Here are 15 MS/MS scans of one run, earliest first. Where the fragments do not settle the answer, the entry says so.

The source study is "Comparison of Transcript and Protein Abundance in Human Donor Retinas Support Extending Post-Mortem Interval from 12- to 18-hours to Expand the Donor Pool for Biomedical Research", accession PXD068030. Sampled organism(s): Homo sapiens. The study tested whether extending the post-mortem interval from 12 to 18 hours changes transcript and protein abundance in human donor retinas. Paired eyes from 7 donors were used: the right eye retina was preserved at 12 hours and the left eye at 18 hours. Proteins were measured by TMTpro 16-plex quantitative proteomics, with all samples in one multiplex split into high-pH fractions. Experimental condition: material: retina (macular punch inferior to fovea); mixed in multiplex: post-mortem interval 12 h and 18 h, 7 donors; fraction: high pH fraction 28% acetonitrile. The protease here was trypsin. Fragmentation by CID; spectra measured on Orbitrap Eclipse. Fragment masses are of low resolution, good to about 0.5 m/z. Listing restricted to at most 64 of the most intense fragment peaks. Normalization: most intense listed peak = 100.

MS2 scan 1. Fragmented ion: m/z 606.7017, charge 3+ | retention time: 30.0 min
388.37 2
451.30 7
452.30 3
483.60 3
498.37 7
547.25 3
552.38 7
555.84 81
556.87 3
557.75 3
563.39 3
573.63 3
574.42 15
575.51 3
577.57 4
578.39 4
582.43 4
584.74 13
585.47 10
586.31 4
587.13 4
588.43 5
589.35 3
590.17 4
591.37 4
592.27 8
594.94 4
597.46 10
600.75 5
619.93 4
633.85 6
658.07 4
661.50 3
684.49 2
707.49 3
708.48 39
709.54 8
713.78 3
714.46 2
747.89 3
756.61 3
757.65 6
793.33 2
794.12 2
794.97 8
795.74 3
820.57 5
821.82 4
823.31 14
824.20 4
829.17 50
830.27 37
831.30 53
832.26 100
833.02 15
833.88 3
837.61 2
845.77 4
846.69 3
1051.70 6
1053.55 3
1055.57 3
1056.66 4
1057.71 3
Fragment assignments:
451.30 y1
452.30 y1 isotope
552.38 y2
555.84 b5++
563.39 b3
584.74 b6++
708.48 y4
709.54 y4 isotope
823.31 y5
824.20 y5 isotope
Peptide call: (+304.21)-SGNK(+304.21)DGVTK(+304.21)
Confidence: almost certain
Mods: a TMTpro tag on the N-terminus, a TMTpro tag on K4 and a TMTpro tag on K9; Molecular formula: C60[13C]21H139N15[15N]6O24; Calculated monoisotopic mass: 1817.0828 Da; Matched intensity: 28%; Precursor neutral mass: 1817.083 Da; Residues whose order the peaks leave open: S1-N3

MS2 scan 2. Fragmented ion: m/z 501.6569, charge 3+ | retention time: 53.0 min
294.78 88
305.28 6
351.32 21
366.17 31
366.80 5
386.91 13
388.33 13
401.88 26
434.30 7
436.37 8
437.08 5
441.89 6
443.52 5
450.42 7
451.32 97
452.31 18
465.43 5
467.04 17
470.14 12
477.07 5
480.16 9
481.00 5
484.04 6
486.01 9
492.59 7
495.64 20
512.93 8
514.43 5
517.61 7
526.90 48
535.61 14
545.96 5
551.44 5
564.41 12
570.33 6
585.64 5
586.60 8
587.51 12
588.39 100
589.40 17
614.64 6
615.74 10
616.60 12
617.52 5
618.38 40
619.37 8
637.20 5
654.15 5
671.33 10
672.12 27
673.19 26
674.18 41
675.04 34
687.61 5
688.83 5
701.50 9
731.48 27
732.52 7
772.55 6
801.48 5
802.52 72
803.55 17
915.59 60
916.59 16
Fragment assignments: no assignments
Peptide call: unknown
Precursor neutral mass: 1501.949 Da

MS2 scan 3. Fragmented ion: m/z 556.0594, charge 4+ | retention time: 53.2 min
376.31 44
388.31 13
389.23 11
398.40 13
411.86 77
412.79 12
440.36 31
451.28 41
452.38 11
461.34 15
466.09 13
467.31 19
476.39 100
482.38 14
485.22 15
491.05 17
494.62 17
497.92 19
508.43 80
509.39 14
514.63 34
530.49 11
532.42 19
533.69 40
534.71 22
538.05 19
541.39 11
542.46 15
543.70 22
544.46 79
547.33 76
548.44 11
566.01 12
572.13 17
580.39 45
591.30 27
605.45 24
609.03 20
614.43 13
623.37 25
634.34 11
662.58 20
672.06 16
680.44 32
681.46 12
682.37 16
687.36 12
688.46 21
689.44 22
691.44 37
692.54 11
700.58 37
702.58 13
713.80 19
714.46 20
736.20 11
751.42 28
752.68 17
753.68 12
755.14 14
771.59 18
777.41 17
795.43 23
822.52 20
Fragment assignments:
440.36 b6++
451.28 y1
452.38 y1 isotope
497.92 b7++
508.43 y2
509.39 y2 isotope
614.43 y6++
623.37 y3
672.06 y7++
680.44 y4 or b3
700.58 y8++
736.20 y9++
751.42 b4
771.59 y10++ or b9++
777.41 y5-H2O
795.43 y5
822.52 b5
Peptide call: (+304.21)-MLMAAGDK(+304.21)DGDGK(+304.21)
Confidence: almost certain
Mods: a TMTpro tag on the N-terminus, a TMTpro tag on K8 and a TMTpro tag on K13; Molecular formula: C76[13C]21H164N18[15N]6O29S2; Calculated monoisotopic mass: 2220.2064 Da; Matched intensity: 28%; Precursor neutral mass: 2220.208 Da; Residues whose order the peaks leave open: M1-A4, D9-G10

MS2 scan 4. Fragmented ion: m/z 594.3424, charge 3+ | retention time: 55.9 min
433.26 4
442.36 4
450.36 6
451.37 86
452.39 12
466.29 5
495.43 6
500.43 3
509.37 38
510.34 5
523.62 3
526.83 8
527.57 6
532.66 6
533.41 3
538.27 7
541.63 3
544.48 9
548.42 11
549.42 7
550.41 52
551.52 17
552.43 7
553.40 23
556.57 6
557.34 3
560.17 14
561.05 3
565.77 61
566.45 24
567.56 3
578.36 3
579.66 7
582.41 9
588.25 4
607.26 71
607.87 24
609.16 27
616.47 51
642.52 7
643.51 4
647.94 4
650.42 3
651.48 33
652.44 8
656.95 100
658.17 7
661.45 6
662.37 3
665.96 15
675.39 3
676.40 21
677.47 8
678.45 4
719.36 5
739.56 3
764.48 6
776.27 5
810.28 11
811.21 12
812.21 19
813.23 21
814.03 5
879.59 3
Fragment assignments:
442.36 b1
451.37 y1
452.39 y1 isotope
509.37 b6++
544.48 y7-H2O++
550.41 y2
551.52 y2 isotope
553.40 y7++
565.77 b7++
616.47 b8++
651.48 y3
652.44 y3 isotope
656.95 b9-H2O++
665.96 b9++
676.40 b3
677.47 b3 isotope
764.48 y4
879.59 y5
Peptide call: (+304.21)-HFSPEDLTVK(+304.21)
Confidence: almost certain
Mods: a TMTpro tag on the N-terminus and a TMTpro tag on K10; Molecular formula: C69[13C]14H131N15[15N]4O23; Calculated monoisotopic mass: 1780.0016 Da; Matched intensity: 58%; Precursor neutral mass: 1780.005 Da; Residues whose order the peaks leave open: F2-S3, P4-E5

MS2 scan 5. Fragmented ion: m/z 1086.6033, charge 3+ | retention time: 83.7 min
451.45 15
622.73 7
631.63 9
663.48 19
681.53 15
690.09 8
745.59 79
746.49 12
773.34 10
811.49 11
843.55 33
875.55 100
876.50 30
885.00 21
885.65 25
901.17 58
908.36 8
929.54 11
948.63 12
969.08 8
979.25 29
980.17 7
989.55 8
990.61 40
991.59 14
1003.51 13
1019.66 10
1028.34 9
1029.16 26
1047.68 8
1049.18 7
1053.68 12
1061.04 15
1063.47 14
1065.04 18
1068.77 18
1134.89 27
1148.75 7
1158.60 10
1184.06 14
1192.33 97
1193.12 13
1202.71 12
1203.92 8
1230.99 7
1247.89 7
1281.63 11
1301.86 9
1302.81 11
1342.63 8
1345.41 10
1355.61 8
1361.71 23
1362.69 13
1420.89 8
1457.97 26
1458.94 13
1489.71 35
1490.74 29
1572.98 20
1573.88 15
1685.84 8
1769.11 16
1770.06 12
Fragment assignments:
451.45 y1
663.48 y3
681.53 b9++
745.59 b10++
811.49 b4
843.55 b12++
875.55 y5
876.50 y5 isotope
885.00 y14++
901.17 b13++
929.54 b14++
948.63 b5
979.25 b15++
990.61 y6
991.59 y6 isotope
1019.66 b16-H2O++ or a6
1047.68 b6
1053.68 y17-H2O++
1134.89 b18++
1192.33 b19++
1202.71 y8
1281.63 y21++
1301.86 y9
1361.71 b9
1362.69 b9 isotope
1457.97 y11
1458.94 y11 isotope
1489.71 b10
1490.74 b10 isotope
1572.98 y12
1573.88 y12 isotope
1685.84 b12
1769.11 y14
1770.06 y14 isotope
Peptide call: (+304.21)-DYIDHVSQVQPVDGVVLVDPDLVK(+304.21)
Confidence: almost certain
Mods: a TMTpro tag on the N-terminus and a TMTpro tag on K24; Molecular formula: C135[13C]14H239N31[15N]4O45; Calculated monoisotopic mass: 3256.7840 Da; Matched intensity: 73%; Precursor neutral mass: 3256.788 Da; Residues whose order the peaks leave open: D1-I3, S7-V9, P11-V12, L17-V18, P20-D21, L22-V23

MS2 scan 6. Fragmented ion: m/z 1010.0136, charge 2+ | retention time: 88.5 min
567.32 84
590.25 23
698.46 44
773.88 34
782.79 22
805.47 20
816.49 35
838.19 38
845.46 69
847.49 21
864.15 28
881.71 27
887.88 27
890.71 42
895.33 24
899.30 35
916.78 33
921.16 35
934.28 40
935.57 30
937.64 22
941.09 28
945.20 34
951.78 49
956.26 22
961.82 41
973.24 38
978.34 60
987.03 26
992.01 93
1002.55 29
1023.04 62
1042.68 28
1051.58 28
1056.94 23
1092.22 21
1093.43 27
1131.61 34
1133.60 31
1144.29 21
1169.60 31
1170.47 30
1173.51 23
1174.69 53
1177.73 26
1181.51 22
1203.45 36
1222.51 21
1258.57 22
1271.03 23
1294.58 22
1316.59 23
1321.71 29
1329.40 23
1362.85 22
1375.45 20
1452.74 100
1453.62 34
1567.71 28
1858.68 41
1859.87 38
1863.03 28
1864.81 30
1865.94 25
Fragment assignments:
567.32 b2
590.25 y5
698.46 b3
816.49 y7
845.46 b4
1002.55 y9
1174.69 y11
1203.45 b8
1316.59 b9
1321.71 y12
1452.74 y13
1453.62 y13 isotope
1567.71 y14
Peptide call: (+304.21)-FDMFGDGELLTQVSR
Confidence: almost certain
Mods: a TMTpro tag on the N-terminus; Molecular formula: C83[13C]7H140N20[15N]2O28S; Calculated monoisotopic mass: 2018.0104 Da; Matched intensity: 27%; Precursor neutral mass: 2018.013 Da; Residues whose order the peaks leave open: G5-D6, G7-E8, T11-R15

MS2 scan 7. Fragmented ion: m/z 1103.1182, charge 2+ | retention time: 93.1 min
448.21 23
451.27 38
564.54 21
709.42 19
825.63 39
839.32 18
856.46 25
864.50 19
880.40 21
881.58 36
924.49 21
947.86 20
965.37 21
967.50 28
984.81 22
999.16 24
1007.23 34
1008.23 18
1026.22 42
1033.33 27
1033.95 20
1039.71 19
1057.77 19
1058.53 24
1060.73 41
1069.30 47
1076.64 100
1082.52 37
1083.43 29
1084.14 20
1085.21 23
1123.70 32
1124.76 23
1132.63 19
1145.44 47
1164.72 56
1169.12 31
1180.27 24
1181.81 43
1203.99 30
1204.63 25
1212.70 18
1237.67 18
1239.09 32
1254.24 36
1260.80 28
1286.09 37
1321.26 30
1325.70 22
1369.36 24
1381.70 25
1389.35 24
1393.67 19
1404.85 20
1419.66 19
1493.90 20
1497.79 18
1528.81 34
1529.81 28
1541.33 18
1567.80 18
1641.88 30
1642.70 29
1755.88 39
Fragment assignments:
451.27 y1
564.54 y2
709.42 b4
864.50 y5-NH3
881.58 y5
967.50 b6
1082.52 b7
1083.43 b7 isotope
1123.70 y7
1124.76 y7 isotope
1381.70 b10
1528.81 b11
1529.81 b11 isotope
1641.88 b12
1642.70 b12 isotope
Peptide call: (+304.21)-SGFIEEDELGFILK(+304.21)
Confidence: highly likely
Mods: a TMTpro tag on the N-terminus and a TMTpro tag on K14; Molecular formula: C90[13C]14H163N17[15N]4O30; Calculated monoisotopic mass: 2204.2226 Da; Matched intensity: 24%; Precursor neutral mass: 2204.222 Da; Residues whose order the peaks leave open: S1-I4, E8-L9

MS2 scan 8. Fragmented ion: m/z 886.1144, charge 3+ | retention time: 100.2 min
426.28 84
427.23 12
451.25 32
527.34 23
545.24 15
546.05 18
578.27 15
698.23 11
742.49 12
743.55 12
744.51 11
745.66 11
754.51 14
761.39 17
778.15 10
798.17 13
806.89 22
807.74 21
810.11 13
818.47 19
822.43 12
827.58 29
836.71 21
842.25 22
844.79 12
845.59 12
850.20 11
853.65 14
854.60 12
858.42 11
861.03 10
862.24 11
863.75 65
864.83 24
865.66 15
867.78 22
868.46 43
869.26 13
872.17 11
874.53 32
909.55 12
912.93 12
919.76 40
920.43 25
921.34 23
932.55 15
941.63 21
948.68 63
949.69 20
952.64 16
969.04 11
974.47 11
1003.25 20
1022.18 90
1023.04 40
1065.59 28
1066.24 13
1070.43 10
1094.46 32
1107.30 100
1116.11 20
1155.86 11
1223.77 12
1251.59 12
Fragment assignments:
426.28 y4
427.23 y4 isotope
451.25 a2
527.34 y5
742.49 b11++
761.39 y7
806.89 b12++
818.47 y8
863.75 b13++
919.76 b14++
948.68 b15++
1022.18 b16++
1065.59 b17++
1107.30 b18-H2O++
1116.11 b18++
Peptide call: (+304.21)-SSPSLDQMFDAEILGFSTPPGR
Confidence: about even
Precursor neutral mass: 2655.321 Da

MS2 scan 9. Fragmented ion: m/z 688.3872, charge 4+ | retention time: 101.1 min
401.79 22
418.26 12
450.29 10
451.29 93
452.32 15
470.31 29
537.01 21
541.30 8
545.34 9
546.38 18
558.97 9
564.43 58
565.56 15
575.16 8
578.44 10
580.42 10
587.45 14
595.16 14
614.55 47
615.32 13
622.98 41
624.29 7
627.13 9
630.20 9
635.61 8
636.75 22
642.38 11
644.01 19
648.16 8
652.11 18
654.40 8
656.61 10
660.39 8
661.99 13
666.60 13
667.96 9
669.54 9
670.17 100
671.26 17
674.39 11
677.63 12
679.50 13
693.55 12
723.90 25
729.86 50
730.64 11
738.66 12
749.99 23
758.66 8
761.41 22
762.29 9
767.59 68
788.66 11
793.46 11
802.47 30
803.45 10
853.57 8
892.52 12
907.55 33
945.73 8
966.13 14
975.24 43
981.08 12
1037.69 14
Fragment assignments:
418.26 b1
451.29 y1
452.32 y1 isotope
546.38 b2
564.43 y2
565.56 y2 isotope
635.61 b9-H2O++
674.39 b3
677.63 y3
758.66 y11-H2O++
767.59 y11++
802.47 b4
803.45 b4 isotope
945.73 b14++
975.24 y15++
981.08 b15++
1037.69 b16++
Peptide call: (+304.21)-LQQQPGC(+57.02)TAEETLEALILK(+304.21)
Confidence: highly likely
Mods: a TMTpro tag on the N-terminus, carbamidomethylation on C7 and a TMTpro tag on K19; Molecular formula: C108[13C]14H206N26[15N]4O38S; Calculated monoisotopic mass: 2749.5181 Da; Matched intensity: 35%; Precursor neutral mass: 2749.520 Da; Residues whose order the peaks leave open: P5-T8, A9-E14

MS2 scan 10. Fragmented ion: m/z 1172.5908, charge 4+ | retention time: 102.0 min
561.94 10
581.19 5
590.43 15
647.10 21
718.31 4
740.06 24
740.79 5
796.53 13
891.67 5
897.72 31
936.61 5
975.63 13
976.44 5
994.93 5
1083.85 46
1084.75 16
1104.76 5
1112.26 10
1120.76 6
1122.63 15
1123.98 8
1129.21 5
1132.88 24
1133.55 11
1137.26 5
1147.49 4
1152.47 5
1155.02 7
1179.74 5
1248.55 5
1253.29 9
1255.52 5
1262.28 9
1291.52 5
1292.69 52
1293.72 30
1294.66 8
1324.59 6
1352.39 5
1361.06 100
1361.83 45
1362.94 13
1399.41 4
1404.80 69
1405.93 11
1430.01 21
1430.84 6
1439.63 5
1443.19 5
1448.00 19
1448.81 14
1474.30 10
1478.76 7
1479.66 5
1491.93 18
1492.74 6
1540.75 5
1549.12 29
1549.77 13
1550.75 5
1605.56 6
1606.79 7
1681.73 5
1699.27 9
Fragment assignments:
561.94 b7++
590.43 b8++
647.10 b9++
718.31 b4
740.06 b10++
796.53 b11++
891.67 y8
975.63 b6
976.44 b6 isotope
1083.85 y19++
1122.63 b7
1133.55 y20++
1179.74 b8
1292.69 b9
1293.72 b9 isotope
1361.06 y24++
1448.00 y26++
1478.76 b10
1479.66 b10 isotope
1549.12 y28++
1605.56 y29++
1606.79 y15
Peptide call: (+304.21)-VQADEQFGIWLDSSSPEQTVPYLWSEETPATPIGQAIHR
Confidence: highly likely
Mods: a TMTpro tag on the N-terminus; Molecular formula: C205[13C]7H317N51[15N]2O67; Calculated monoisotopic mass: 4686.3203 Da; Matched intensity: 49%; Precursor neutral mass: 4686.334 Da; Residues whose order the peaks leave open: V1-D4, E5-Q6, D12-S13, P16-T19, P21-W24, S25-T31, P32-R39

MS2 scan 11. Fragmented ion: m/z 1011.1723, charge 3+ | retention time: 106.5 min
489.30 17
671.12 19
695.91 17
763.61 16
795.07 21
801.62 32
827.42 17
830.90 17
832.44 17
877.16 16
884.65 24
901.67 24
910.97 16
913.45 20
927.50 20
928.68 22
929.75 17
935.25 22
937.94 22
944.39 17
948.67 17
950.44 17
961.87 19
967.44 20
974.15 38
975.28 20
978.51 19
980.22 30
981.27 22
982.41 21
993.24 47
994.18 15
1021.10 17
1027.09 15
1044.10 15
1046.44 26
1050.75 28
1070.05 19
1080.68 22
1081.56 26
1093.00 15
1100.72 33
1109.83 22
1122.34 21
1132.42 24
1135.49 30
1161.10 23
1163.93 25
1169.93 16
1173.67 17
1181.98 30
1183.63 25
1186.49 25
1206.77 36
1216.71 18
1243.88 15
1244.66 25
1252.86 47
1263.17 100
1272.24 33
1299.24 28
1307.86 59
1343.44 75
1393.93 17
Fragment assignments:
489.30 y5
801.62 b12++
832.44 y8
913.45 y9-H2O
927.50 b5
1100.72 b18++
1173.67 y11
1186.49 b8
1206.77 b20-H2O++
1244.66 y12
1263.17 b21-H2O++
1272.24 b21++
1307.86 b22++
1343.44 b23++
1393.93 b24++
Peptide call: (+304.21)-SC(+57.02)LYVGMASDNVDAAELVETIAATAR
Confidence: highly likely
Mods: a TMTpro tag on the N-terminus and carbamidomethylation on C2; Molecular formula: C122[13C]7H212N32[15N]2O45S2; Calculated monoisotopic mass: 3030.4963 Da; Matched intensity: 33%; Precursor neutral mass: 3030.495 Da; Residues whose order the peaks leave open: S1-V5, G6-A8, S9-V12, D13-A14, E16-V18, E19-I21, A25-R26

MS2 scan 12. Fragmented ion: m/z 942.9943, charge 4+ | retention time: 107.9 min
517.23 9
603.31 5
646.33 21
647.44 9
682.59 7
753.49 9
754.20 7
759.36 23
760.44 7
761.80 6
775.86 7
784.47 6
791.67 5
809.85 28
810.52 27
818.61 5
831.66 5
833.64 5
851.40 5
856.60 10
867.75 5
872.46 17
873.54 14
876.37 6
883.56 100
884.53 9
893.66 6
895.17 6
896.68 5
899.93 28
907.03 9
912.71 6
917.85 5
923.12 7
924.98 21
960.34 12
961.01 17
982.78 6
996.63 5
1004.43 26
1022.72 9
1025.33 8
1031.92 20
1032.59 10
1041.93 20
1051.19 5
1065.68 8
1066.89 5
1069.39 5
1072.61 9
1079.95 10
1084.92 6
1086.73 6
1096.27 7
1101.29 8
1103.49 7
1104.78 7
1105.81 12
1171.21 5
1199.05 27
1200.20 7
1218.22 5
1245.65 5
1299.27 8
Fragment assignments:
517.23 y4
646.33 y5
647.44 y5 isotope
753.49 b7++
759.36 y6
760.44 y6 isotope
809.85 b8++
872.46 y7
883.56 b9++
1072.61 y9
1105.81 b13++
Peptide call: (+304.21)-DVDK(+304.21)EFYLFPTVFDENESLLLEDNIR
Confidence: highly likely
Mods: a TMTpro tag on the N-terminus and a TMTpro tag on K4; Molecular formula: C160[13C]14H264N34[15N]4O54; Calculated monoisotopic mass: 3767.9431 Da; Matched intensity: 33%; Precursor neutral mass: 3767.948 Da; Residues whose order the peaks leave open: D1-Y7, P10-F13, D14-E17, S18-L19, D23-R26

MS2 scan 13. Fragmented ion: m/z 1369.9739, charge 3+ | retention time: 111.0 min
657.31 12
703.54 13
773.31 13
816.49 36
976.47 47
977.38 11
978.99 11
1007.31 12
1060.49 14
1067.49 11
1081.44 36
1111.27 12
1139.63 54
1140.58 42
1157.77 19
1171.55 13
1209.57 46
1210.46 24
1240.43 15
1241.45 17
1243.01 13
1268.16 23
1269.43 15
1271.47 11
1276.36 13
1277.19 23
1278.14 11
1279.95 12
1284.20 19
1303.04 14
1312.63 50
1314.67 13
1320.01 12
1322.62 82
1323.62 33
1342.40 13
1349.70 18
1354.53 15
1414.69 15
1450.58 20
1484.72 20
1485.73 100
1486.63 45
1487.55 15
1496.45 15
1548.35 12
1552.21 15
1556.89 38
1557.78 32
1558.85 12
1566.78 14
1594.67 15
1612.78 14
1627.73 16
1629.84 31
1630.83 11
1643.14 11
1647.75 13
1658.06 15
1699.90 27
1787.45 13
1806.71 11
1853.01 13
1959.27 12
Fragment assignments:
703.54 b4
816.49 b5
976.47 b6
977.38 b6 isotope
978.99 y16++
1060.49 y17++
1067.49 b16-H2O++
1081.44 y8
1111.27 y18++
1139.63 b7
1140.58 b7 isotope
1209.57 y9
1210.46 y9 isotope
1322.62 y10
1323.62 y10 isotope
1485.73 y11
1486.63 y11 isotope
1556.89 y12
1557.78 y12 isotope
1566.78 y26++
1627.73 y13
1629.84 b11
1630.83 b11 isotope
1787.45 b28-H2O++
Peptide call: (+304.21)-SPLTIC(+57.02)YPEYTGSNTYEEAAAYIQC(+57.02)QFEDLNR
Confidence: highly likely
Mods: a TMTpro tag on the N-terminus, carbamidomethylation on C6 and carbamidomethylation on C25; Molecular formula: C174[13C]7H268N42[15N]2O61S2; Calculated monoisotopic mass: 4106.8839 Da; Matched intensity: 55%; Precursor neutral mass: 4106.900 Da; Residues whose order the peaks leave open: S1-T4, P8-T11, G12-N14, E17-A19, C25-R32

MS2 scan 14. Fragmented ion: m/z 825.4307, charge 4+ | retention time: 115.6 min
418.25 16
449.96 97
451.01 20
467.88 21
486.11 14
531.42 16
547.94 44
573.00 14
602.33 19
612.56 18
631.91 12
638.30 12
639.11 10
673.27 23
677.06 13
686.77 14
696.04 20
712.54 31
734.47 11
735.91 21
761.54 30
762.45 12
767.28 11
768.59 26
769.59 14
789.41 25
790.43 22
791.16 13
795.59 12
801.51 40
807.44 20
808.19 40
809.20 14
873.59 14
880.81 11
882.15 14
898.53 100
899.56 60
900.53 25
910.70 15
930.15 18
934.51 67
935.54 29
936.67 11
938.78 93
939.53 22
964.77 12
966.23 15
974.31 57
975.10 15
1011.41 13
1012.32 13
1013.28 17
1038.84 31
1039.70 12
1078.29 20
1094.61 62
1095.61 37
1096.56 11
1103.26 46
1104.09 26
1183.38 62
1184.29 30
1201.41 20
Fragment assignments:
418.25 b1
449.96 y8++
531.42 b2
547.94 y10++
602.33 y5
612.56 y11++
673.27 y6
677.06 y12++
712.54 y13++
801.51 y7
882.15 b14++
898.53 y8
899.56 y8 isotope
934.51 b7
935.54 b7 isotope
938.78 b15++
974.31 b16++
1038.84 b17++
1078.29 y19++
1094.61 y10
1095.61 y10 isotope
1103.26 b18++
1183.38 y21++
1201.41 b20++
Peptide call: (+304.21)-LLGSDGSPLMDMLQLAEEPVPQAGQELR
Confidence: almost certain
Mods: a TMTpro tag on the N-terminus; Molecular formula: C136[13C]7H237N35[15N]2O47S2; Calculated monoisotopic mass: 3297.6910 Da; Matched intensity: 60%; Precursor neutral mass: 3297.694 Da; Residues whose order the peaks leave open: G3-S7, P8-L9, M10-Q14, P19-V20, G24-R28

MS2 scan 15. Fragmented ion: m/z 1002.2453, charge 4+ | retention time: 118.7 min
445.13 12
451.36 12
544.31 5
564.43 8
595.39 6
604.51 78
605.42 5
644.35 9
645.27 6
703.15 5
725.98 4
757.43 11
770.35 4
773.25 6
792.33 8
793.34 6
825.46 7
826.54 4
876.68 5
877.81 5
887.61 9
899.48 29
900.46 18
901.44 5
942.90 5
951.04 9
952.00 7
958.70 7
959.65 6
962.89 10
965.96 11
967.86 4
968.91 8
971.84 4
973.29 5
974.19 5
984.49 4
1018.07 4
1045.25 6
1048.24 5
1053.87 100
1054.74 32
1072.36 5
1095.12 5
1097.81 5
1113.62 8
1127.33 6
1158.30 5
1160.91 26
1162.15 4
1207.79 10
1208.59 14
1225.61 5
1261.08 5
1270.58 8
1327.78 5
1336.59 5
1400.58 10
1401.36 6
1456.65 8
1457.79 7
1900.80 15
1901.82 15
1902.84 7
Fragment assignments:
445.13 b4
451.36 y1
564.43 y2
604.51 y9++
792.33 b7
825.46 y5
826.54 y5 isotope
951.04 b17++
1053.87 y17++
1160.91 y19++
1207.79 y9
1270.58 b11
1400.58 b25++
1900.80 b17
1901.82 b17 isotope
Peptide call: (+42.01)-MDGVAEFSEYVSETVDVPSPFDLLEPPTSGGFLK(+304.21)
Confidence: highly likely
Mods: acetylation on the N-terminus and a TMTpro tag on K34; Molecular formula: C176[13C]7H274N36[15N]2O60S; Calculated monoisotopic mass: 4004.9454 Da; Matched intensity: 47%; Precursor neutral mass: 4004.952 Da; Residues whose order the peaks leave open: M1-V4, A5-F7, S8-V11, S12-V15, D16-V17, P18-E25, P26-S29, G30-F32